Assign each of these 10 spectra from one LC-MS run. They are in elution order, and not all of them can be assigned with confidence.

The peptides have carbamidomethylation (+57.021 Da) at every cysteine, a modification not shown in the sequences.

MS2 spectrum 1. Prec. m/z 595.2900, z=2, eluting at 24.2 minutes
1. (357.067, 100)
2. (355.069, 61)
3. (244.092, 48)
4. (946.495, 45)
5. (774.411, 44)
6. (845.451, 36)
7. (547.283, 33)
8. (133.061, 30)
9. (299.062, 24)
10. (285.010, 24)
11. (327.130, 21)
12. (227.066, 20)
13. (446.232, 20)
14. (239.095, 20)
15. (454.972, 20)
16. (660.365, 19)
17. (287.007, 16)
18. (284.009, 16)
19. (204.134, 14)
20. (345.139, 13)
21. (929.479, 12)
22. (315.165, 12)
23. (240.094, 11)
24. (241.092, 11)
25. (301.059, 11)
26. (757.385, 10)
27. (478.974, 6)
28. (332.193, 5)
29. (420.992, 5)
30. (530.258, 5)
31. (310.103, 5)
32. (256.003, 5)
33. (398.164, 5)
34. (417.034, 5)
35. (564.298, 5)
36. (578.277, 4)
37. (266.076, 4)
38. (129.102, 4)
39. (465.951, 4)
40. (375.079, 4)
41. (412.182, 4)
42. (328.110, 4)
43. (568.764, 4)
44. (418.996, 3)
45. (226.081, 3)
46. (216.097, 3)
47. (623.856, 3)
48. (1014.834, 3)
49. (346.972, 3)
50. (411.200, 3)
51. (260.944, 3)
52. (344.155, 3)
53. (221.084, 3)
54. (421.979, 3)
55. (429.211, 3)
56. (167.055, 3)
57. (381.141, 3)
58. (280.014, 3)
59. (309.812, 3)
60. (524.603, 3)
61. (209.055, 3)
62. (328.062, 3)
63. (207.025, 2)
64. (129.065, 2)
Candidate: DQTANLTNQGK - 65% or N[+0.9840]QTANLTNQGK - 20%
What each peak is for the leading candidate: 204.134 y2 +GK | 332.193 y3 +Q | 446.232 y4 +N | 547.283 y5 +T | 660.365 y6 +L | 774.411 y7 +N | 845.451 y8 +A | 946.495 y9 +T | 244.092 b2 +DQ | 345.139 b3 +T | 129.102 y1-H2O | 315.165 y3-NH3 | 429.211 y4-NH3 | 530.258 y5-NH3 | 757.385 y7-NH3 | 226.081 b2-H2O | 227.066 b2-NH3 | 327.130 b3-H2O | 328.110 b3-NH3 | 398.164 b4-H2O | 216.097 a2 | 344.155 internal TNQ

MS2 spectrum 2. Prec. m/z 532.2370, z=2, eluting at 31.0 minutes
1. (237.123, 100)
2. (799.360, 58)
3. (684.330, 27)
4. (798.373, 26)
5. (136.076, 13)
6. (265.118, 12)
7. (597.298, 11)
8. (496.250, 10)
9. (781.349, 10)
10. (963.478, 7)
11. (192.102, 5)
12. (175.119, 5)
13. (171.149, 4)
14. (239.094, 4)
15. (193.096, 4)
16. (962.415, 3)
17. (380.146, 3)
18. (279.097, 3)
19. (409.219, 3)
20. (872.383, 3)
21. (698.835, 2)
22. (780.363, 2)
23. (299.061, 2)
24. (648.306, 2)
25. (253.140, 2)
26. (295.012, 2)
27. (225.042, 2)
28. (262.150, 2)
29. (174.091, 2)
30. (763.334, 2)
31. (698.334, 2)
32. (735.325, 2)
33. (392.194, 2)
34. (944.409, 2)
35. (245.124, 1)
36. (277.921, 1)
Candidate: TYN[+0.9840]STSFSR - 99%
Share of listed intensity explained: 78%
Backbone bonds with an ion: 8 of 8
Protein match: Solute carrier organic anion transporter family member 1B1 (SLCO1B1, Q9Y6L6)
Residues: 615-623
Residues the ladder does not order: none
What each peak is: 175.119 y1 +R | 262.150 y2 +S | 409.219 y3 +F | 496.250 y4 +S | 597.298 y5 +T | 684.330 y6 +S | 799.360 y7 +N[+0.9840] | 962.415 y8 +Y | 265.118 b2 +TY | 380.146 b3 +N[+0.9840] | 245.124 y2-NH3 | 392.194 y3-NH3 | 781.349 y7-H2O | 944.409 y8-H2O | 237.123 a2 | 279.097 internal YN[+0.9840] | 136.076 imm. Y

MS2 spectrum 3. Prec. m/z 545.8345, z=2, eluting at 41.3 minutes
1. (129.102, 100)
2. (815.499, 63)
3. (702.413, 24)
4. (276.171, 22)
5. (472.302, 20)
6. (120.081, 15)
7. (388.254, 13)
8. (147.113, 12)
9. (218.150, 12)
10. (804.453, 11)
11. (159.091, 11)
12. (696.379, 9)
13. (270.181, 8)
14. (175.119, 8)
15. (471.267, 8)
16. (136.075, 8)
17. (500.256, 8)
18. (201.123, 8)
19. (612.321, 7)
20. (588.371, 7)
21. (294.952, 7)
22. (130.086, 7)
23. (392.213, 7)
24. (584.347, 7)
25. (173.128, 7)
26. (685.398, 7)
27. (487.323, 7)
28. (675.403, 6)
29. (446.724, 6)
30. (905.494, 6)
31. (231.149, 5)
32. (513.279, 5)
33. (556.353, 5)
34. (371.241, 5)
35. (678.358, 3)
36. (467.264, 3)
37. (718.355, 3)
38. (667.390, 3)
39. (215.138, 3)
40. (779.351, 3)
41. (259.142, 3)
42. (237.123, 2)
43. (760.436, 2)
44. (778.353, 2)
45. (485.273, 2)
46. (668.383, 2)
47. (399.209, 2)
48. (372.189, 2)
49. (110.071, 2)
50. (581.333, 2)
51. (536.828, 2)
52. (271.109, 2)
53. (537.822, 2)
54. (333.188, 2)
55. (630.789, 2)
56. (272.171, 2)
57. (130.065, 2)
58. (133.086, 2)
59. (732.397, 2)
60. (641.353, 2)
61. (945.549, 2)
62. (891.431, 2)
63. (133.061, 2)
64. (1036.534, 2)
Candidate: FKLNTVGIAK - 99%
Share of listed intensity explained: 64%
Backbone bonds with an ion: 9 of 9
Protein match: Solute carrier organic anion transporter family member 1B1 (SLCO1B1, Q9Y6L6)
Residues: 400-409
Residues the ladder does not order: none
What each peak is: 147.113 y1 +K | 218.150 y2 +A | 388.254 y4 +GI | 487.323 y5 +V | 588.371 y6 +T | 702.413 y7 +N | 815.499 y8 +L | 472.302 y9(2+) +K | 276.171 b2 +FK | 760.436 b7 | 129.102 y1-H2O | 130.086 y1-NH3 | 201.123 y2-NH3 | 259.142 b2-NH3 | 371.241 b3-H2O | 685.398 b6-H2O | 536.828 precursor-H2O(2+) | 270.181 internal VGI | 372.189 internal NTVG | 120.081 imm. F

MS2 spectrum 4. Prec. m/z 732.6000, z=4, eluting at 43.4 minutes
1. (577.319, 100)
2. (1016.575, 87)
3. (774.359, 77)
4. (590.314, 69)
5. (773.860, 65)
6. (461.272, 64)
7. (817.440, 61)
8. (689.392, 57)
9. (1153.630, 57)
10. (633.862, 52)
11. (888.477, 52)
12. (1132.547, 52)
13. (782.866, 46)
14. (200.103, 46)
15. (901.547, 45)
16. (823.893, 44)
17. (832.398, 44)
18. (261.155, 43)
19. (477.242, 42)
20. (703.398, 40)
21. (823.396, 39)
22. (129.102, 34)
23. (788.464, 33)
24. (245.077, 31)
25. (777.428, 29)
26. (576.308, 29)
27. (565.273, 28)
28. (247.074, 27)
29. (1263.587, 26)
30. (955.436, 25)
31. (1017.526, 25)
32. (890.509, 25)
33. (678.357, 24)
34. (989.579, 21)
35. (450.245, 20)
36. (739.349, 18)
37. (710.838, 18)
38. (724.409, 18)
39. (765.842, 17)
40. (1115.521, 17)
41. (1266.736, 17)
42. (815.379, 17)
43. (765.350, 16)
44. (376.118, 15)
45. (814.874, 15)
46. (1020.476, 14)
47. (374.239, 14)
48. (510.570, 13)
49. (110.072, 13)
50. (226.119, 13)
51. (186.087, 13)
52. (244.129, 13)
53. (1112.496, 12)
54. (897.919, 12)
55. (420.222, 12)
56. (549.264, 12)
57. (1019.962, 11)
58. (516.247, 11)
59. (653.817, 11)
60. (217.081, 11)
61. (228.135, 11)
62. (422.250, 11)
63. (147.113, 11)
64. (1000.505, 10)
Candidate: KYQEKDINASENGSVMDEANLESLNK at M+1 - 90%
Share of listed intensity explained: 55%
Backbone bonds with an ion: 17 of 25
Protein match: Solute carrier organic anion transporter family member 1B1 (SLCO1B1, Q9Y6L6)
Residues: 650-675
Residues the ladder does not order: K1-Q3, K5-E11
What each peak is: 147.113 y1 +K | 261.155 y2 +N | 374.239 y3 +L | 461.272 y4 +S | 590.314 y5 +E | 703.398 y6 +L | 817.440 y7 +N | 888.477 y8 +A | 1017.526 y9 +E | 1132.547 y10 +D | 1263.587 y11 +M | 420.222 b3 +KYQ | 549.264 b4 +E | 653.817 b11(2+) | 710.838 b12(2+) +N | 739.349 b13(2+) +G | 782.866 b14(2+) +S | 832.398 b15(2+) +V | 897.919 b16(2+) +M | 955.436 b17(2+) +D | 1019.962 b18(2+) +E | 1112.496 b20(2+) +AN | 129.102 y1-H2O | 244.129 y2-NH3 | 1115.521 y10-NH3 | 773.860 b14-H2O(2+) | 774.359 b14-NH3(2+) | 823.396 b15-H2O(2+) | 823.893 b15-NH3(2+) | 186.087 internal NA | 217.081 internal SE | 228.135 internal IN | 245.077 internal DE | 247.074 internal MD | 376.118 internal MDE

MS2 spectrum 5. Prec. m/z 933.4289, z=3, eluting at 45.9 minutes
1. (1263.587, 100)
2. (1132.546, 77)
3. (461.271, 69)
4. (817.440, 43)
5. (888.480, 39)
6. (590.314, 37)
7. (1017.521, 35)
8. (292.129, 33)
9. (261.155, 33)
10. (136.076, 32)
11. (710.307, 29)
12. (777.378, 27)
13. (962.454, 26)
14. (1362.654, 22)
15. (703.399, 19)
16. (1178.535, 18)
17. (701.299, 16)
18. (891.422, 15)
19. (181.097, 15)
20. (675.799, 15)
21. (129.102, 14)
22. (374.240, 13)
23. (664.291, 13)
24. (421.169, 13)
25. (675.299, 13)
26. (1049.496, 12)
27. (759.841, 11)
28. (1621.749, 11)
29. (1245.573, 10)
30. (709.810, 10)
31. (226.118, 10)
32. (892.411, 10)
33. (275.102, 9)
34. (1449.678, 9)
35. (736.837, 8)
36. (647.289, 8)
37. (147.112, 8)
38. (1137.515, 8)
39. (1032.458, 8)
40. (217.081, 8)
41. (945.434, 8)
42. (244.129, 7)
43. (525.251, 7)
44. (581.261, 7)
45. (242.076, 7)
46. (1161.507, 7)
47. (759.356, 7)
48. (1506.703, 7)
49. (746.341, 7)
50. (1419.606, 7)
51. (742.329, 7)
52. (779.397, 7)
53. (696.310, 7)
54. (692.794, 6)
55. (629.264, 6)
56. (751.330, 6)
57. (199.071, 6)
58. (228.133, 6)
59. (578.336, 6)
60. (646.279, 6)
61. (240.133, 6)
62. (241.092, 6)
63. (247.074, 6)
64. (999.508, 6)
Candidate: YQEKDINASENGSVMDEANLESLNK - 99%
Share of listed intensity explained: 85%
Backbone bonds with an ion: 22 of 24
Protein match: Solute carrier organic anion transporter family member 1B1 (SLCO1B1, Q9Y6L6)
Residues: 651-675
Residues the ladder does not order: Y1-Q2, K4-D5
What each peak is: 147.112 y1 +K | 261.155 y2 +N | 374.240 y3 +L | 461.271 y4 +S | 590.314 y5 +E | 703.399 y6 +L | 817.440 y7 +N | 888.480 y8 +A | 1017.521 y9 +E | 1132.546 y10 +D | 1263.587 y11 +M | 1362.654 y12 +V | 1449.678 y13 +S | 1506.703 y14 +G | 292.129 b2 +YQ | 421.169 b3 +E | 664.291 b5 +KD | 777.378 b6 +I | 891.422 b7 +N | 962.454 b8 +A | 1049.496 b9 +S | 525.251 b9(2+) | 1178.535 b10 +E | 675.299 b12(2+) +NG | 129.102 y1-H2O | 244.129 y2-NH3 | 999.508 y9-H2O | 1245.573 y11-H2O | 275.102 b2-NH3 | 646.279 b5-H2O | 945.434 b8-NH3 | 1032.458 b9-NH3 | 1161.507 b10-NH3 | 581.261 b10-NH3(2+) | 1419.606 b13-NH3 | 709.810 b13-H2O(2+) | 710.307 b13-NH3(2+) | 759.841 b14-NH3(2+) | 199.071 internal SE-H2O | 217.081 internal SE | 228.133 internal IN | 247.074 internal MD | 136.076 imm. Y | 675.799 b12(2+) 13C

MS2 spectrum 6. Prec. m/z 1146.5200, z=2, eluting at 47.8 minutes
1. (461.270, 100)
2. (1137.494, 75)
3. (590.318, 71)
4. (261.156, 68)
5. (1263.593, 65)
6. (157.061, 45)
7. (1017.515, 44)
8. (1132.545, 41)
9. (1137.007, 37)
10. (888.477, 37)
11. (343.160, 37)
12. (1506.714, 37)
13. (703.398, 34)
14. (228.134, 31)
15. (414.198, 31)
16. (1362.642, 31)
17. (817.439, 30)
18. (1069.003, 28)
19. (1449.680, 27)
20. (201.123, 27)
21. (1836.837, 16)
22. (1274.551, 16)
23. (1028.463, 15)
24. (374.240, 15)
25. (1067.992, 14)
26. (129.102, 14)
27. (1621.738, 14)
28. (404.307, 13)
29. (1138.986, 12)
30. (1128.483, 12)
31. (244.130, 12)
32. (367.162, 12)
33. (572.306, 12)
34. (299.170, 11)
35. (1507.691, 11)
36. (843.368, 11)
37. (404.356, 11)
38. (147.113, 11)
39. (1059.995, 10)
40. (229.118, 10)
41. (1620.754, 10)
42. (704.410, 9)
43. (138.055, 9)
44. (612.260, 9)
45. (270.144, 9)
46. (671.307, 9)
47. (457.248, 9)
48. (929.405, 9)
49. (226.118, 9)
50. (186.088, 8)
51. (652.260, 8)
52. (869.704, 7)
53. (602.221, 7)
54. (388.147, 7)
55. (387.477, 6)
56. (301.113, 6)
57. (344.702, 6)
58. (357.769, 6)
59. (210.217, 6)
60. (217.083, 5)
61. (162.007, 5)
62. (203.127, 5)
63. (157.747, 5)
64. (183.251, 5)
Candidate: [+42.0106]-DINASENGSVMDEANLESLNK - 99%
Share of listed intensity explained: 66%
Backbone bonds with an ion: 17 of 20
Protein match: Solute carrier organic anion transporter family member 1B1 (SLCO1B1, Q9Y6L6)
Residues: 655-675
Residues the ladder does not order: I2-A4, S5-E6
What each peak is: 147.113 y1 +K | 261.156 y2 +N | 374.240 y3 +L | 461.270 y4 +S | 590.318 y5 +E | 703.398 y6 +L | 817.439 y7 +N | 888.477 y8 +A | 1017.515 y9 +E | 1132.545 y10 +D | 1263.593 y11 +M | 1362.642 y12 +V | 1449.680 y13 +S | 1506.714 y14 +G | 1620.754 y15 +N | 1836.837 y17 +SE | 1067.992 y20(2+) +INA | 129.102 y1-H2O | 244.130 y2-NH3 | 572.306 y5-H2O | 367.162 b3-H2O | 1137.494 precursor-H2O(2+) | 186.088 internal NA | 201.123 internal SL | 217.083 internal SE | 228.134 internal IN | 299.170 internal INA | 301.113 internal ENG | 388.147 internal SENG

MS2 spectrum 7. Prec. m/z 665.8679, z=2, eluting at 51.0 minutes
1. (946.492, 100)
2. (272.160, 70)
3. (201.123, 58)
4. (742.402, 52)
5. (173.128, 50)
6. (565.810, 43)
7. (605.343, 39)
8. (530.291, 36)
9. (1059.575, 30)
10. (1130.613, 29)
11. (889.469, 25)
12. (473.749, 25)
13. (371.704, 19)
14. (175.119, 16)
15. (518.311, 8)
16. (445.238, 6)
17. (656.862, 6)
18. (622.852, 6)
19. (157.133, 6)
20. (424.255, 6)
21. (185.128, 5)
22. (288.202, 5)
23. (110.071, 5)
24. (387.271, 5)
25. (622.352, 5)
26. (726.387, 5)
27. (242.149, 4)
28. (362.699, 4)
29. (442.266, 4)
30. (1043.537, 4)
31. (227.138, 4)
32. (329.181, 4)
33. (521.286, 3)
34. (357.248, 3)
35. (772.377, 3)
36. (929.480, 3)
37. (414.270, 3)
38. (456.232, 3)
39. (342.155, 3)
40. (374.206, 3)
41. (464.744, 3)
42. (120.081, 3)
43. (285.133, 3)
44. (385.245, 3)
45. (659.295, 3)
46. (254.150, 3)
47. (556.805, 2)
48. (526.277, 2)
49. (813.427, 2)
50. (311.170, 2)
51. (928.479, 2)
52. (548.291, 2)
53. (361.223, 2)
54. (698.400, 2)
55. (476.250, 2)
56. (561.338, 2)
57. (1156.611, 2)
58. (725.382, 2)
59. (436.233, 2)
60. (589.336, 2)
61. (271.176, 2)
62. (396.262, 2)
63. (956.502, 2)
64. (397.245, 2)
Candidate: SLALGFHSMVIR - 99%
Share of listed intensity explained: 95%
Backbone bonds with an ion: 11 of 11
Protein match: Solute carrier organic anion transporter family member 1B1 (SLCO1B1, Q9Y6L6)
Residues: 569-580
Residues the ladder does not order: none
What each peak is: 175.119 y1 +R | 288.202 y2 +I | 387.271 y3 +V | 518.311 y4 +M | 605.343 y5 +S | 742.402 y6 +H | 371.704 y6(2+) | 889.469 y7 +F | 445.238 y7(2+) | 946.492 y8 +G | 473.749 y8(2+) | 1059.575 y9 +L | 530.291 y9(2+) | 1130.613 y10 +A | 565.810 y10(2+) | 622.352 y11(2+) +L | 201.123 b2 +SL | 272.160 b3 +A | 385.245 b4 +L | 442.266 b5 +G | 589.336 b6 +F | 726.387 b7 +H | 813.427 b8 +S | 1043.537 b10 +MV | 1156.611 b11 +I | 271.176 y2-NH3 | 725.382 y6-NH3 | 362.699 y6-H2O(2+) | 436.233 y7-H2O(2+) | 928.479 y8-H2O | 464.744 y8-H2O(2+) | 521.286 y9-H2O(2+) | 556.805 y10-H2O(2+) | 254.150 b3-H2O | 424.255 b5-H2O | 173.128 a2 | 357.248 a4 | 414.270 a5 | 561.338 a6 | 698.400 a7 | 656.862 precursor-H2O(2+) | 157.133 internal LA-CO | 185.128 internal LA | 242.149 internal ALG | 285.133 internal FH | 342.155 internal GFH | 110.071 imm. H | 120.081 imm. F | 622.852 y11(2+) 13C

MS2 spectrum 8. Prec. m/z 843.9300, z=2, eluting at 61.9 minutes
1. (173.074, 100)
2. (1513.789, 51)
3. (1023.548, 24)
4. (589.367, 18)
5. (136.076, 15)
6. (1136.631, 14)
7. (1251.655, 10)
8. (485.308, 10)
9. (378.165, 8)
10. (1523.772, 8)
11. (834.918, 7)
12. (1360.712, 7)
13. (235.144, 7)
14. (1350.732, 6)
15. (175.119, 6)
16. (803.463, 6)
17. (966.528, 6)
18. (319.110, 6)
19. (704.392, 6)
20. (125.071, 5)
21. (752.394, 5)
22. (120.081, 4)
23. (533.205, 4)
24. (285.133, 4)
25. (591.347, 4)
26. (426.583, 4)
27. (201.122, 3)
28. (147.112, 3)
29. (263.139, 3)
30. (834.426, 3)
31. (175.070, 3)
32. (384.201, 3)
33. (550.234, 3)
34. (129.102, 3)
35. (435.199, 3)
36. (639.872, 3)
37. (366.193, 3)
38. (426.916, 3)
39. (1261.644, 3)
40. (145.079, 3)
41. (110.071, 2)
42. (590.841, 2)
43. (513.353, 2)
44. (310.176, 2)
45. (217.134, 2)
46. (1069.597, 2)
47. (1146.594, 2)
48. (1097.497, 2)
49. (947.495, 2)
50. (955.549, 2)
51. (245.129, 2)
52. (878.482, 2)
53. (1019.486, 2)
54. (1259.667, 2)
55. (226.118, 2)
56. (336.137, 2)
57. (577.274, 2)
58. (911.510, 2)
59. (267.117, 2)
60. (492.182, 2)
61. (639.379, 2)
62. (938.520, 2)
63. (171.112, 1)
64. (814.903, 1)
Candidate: [+42.0106]-MYVDIGYVDLSTIR - 90%
Share of listed intensity explained: 47%
Backbone bonds with an ion: 10 of 13
Residues the ladder does not order: L10-I13
What each peak is: 175.119 y1 +R | 589.367 y5 | 704.392 y6 +D | 803.463 y7 +V | 966.528 y8 +Y | 1023.548 y9 +G | 1136.631 y10 +I | 1251.655 y11 +D | 1350.732 y12 +V | 1513.789 y13 +Y | 319.110 b2-H2O | 533.205 b4-H2O | 834.918 precursor-H2O(2+) | 171.112 internal IG | 201.122 internal LS | 235.144 internal YV-CO | 263.139 internal YV | 378.165 internal YVD | 136.076 imm. Y

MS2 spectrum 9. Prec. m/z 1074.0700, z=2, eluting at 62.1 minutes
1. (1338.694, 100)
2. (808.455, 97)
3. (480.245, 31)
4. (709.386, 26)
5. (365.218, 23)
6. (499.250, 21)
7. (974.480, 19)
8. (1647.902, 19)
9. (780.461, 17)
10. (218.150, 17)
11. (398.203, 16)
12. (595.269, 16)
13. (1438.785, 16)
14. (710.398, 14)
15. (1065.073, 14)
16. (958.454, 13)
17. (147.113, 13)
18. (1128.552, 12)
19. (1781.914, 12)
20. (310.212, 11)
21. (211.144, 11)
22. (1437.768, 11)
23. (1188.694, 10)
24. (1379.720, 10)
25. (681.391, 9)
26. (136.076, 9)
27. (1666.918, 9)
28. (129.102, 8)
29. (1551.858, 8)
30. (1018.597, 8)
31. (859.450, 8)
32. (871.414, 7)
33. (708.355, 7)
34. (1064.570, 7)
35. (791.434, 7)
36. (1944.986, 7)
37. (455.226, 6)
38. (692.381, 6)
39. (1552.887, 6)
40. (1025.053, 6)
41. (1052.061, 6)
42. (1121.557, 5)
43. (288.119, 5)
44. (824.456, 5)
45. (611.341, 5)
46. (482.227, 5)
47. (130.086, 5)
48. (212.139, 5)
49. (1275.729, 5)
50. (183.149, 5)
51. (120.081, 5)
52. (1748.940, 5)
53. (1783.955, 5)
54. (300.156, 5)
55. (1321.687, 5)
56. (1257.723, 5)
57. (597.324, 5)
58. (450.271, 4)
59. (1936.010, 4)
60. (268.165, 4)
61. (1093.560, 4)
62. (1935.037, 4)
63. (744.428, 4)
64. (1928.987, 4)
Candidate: [+42.0106]-GIGETPIVPLGISYIDDFAK - 50% or [+42.0106]-GIGETPIVPLGLSYIDDFAK - 50%
What each peak is for the leading candidate: 147.113 y1 +K | 218.150 y2 +A | 365.218 y3 +F | 480.245 y4 +D | 595.269 y5 +D | 708.355 y6 +I | 871.414 y7 +Y | 958.454 y8 +S | 1128.552 y10 +GI | 1338.694 y12 +PL | 1437.768 y13 +V | 1647.902 y15 +PI | 824.456 y15(2+) | 1748.940 y16 +T | 1935.037 y18 +GE | 1552.887 b15 | 129.102 y1-H2O | 130.086 y1-NH3 | 1321.687 y12-NH3 | 482.227 b5-H2O | 791.434 b8-H2O | 1065.073 precursor-H2O(2+) | 183.149 internal PI-CO | 211.144 internal PI | 268.165 internal PLG | 288.119 internal GET | 300.156 internal IGE | 310.212 internal PIV | 120.081 imm. F | 136.076 imm. Y

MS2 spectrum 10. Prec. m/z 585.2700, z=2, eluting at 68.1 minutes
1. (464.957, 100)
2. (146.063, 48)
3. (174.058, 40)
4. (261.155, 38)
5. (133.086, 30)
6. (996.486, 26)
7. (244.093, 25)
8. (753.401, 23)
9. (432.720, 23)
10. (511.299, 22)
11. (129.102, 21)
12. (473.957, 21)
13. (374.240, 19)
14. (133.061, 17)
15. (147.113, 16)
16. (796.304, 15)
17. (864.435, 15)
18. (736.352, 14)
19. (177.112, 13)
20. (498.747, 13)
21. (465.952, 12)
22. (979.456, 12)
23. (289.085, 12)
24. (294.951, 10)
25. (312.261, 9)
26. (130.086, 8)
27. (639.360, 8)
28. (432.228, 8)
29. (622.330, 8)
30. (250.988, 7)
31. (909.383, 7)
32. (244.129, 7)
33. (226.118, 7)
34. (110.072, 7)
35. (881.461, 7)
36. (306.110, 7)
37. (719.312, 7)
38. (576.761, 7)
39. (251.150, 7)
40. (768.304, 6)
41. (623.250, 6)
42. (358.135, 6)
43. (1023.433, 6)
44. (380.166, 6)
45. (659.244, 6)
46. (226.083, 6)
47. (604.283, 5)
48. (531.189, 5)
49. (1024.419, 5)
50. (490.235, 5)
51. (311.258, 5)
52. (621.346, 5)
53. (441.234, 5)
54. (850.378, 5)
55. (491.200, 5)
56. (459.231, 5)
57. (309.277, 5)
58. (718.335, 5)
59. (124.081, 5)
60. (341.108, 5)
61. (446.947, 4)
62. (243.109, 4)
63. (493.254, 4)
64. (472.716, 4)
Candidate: [+42.0106]-MDQNQHLNK - 99%
Share of listed intensity explained: 59%
Backbone bonds with an ion: 8 of 8
Protein match: Solute carrier organic anion transporter family member 1B1 (SLCO1B1, Q9Y6L6)
Residues: 1-9
Residues the ladder does not order: none
What each peak is: 147.113 y1 +K | 261.155 y2 +N | 374.240 y3 +L | 511.299 y4 +H | 639.360 y5 +Q | 753.401 y6 +N | 881.461 y7 +Q | 441.234 y7(2+) | 996.486 y8 +D | 498.747 y8(2+) | 174.058 b1 +[+42.0106]-M | 289.085 b2 +D | 531.189 b4 +QN | 659.244 b5 +Q | 796.304 b6 +H | 909.383 b7 +L | 1023.433 b8 +N | 129.102 y1-H2O | 130.086 y1-NH3 | 244.129 y2-NH3 | 622.330 y5-NH3 | 864.435 y7-NH3 | 432.720 y7-NH3(2+) | 979.456 y8-NH3 | 490.235 y8-NH3(2+) | 146.063 a1 | 768.304 a6 | 576.761 precursor-NH3(2+) | 243.109 internal QN | 244.093 internal DQ | 251.150 internal HL | 358.135 internal DQN | 380.166 internal NQH | 493.254 internal NQHL | 110.072 imm. H

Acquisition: Sample organism: Homo sapiens. The proteins were cleaved with trypsin. Fragmentation was done with HCD.